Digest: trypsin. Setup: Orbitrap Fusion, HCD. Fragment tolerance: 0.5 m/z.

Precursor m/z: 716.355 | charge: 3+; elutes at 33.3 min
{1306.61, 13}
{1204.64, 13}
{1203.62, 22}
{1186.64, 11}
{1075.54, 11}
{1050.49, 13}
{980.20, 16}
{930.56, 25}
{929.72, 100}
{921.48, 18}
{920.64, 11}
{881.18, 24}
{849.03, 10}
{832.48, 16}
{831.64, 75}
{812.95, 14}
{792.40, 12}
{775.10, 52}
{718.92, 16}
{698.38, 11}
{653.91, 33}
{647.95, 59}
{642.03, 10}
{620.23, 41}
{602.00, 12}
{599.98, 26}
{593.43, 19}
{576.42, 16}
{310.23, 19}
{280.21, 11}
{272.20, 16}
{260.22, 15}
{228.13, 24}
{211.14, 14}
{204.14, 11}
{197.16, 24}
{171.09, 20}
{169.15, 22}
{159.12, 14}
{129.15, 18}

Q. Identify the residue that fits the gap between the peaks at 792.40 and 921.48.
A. The two peaks differ by 129.08; this matches glutamate (E), residue mass 129.04.

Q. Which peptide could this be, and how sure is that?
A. TSTPVILEGAQEETDTRDGK
Match probability: 0.99

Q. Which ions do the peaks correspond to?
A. 129.15 -> y1-H2O, 171.09 -> b2-H2O, 204.14 -> y2, 272.20 -> b3-H2O, 576.42 -> y5, 620.23 -> y17^3, 647.95 -> y18-H2O^3, 653.91 -> y12^2 or y18^3, 775.10 -> y14^2, 792.40 -> y7, 831.64 -> y15^2, 881.18 -> y16^2, 920.64 -> y17-H2O^2, 921.48 -> y8, 929.72 -> y17^2, 980.20 -> y18^2, 1050.49 -> y9, 1306.61 -> y12